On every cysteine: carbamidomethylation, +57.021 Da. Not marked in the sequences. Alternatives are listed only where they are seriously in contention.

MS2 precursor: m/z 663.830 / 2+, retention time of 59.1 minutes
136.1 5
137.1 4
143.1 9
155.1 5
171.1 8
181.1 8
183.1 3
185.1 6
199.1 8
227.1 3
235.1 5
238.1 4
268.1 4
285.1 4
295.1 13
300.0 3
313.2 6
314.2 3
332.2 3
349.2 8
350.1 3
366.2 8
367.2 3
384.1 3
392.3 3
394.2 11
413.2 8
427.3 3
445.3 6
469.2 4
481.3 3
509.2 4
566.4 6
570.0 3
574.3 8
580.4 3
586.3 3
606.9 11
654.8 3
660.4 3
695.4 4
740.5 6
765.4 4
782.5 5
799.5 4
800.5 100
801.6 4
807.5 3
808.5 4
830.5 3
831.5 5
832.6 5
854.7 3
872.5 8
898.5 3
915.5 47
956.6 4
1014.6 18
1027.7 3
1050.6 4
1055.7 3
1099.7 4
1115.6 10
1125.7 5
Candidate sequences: {"GGPTVDPEELFR(+10)": 0.99}
Modified residues: a heavy SILAC label on R12; Theoretical neutral mass: 1325.6491 Da; Matched intensity: 55%; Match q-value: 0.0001; Precursor neutral mass: 1325.645 Da; Residues whose order the peaks leave open: P7-E8
Annotation:
136.1 5 n/a
137.1 4 n/a
143.1 9 n/a
155.1 5 n/a
171.1 8 n/a
181.1 8 n/a
183.1 3 n/a
185.1 6 y1
199.1 8 n/a
227.1 3 n/a
235.1 5 n/a
238.1 4 n/a
268.1 4 n/a
285.1 4 a4
295.1 13 b4-H2O
300.0 3 n/a
313.2 6 b4
314.2 3 n/a
332.2 3 y2
349.2 8 n/a
350.1 3 n/a
366.2 8 n/a
367.2 3 n/a
384.1 3 n/a
392.3 3 n/a
394.2 11 b5-H2O
413.2 8 n/a
427.3 3 y3-H2O
445.3 6 y3
469.2 4 n/a
481.3 3 n/a
509.2 4 b6-H2O
566.4 6 n/a
570.0 3 n/a
574.3 8 y4
580.4 3 n/a
586.3 3 n/a
606.9 11 y10(2+)
654.8 3 n/a
660.4 3 n/a
695.4 4 n/a
740.5 6 n/a
765.4 4 n/a
782.5 5 y6-H2O
799.5 4 n/a
800.5 100 y6
801.6 4 y6 isotope
807.5 3 n/a
808.5 4 n/a
830.5 3 n/a
831.5 5 n/a
832.6 5 n/a
854.7 3 n/a
872.5 8 n/a
898.5 3 y7-NH3
915.5 47 y7
956.6 4 n/a
1014.6 18 y8
1027.7 3 n/a
1050.6 4 n/a
1055.7 3 n/a
1099.7 4 n/a
1115.6 10 y9
1125.7 5 n/a

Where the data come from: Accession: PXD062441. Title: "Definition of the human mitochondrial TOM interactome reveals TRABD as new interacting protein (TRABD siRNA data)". The sample was obtained from Homo sapiens. Sample details: strain: HEK293 Flp-In T-REx; material: whole cell lysate; medium: SILAC DMEM high glucose with 10% dialyzed FBS; time: 72 h after siRNA transfection; silac mix: TRABD siRNA versus non-targeting siRNA. The proteins underwent trypsin digestion. The measurements used Orbitrap Ascend as the mass spectrometer and HCD for fragmentation. Fragment m/z values are accurate only to about 0.5.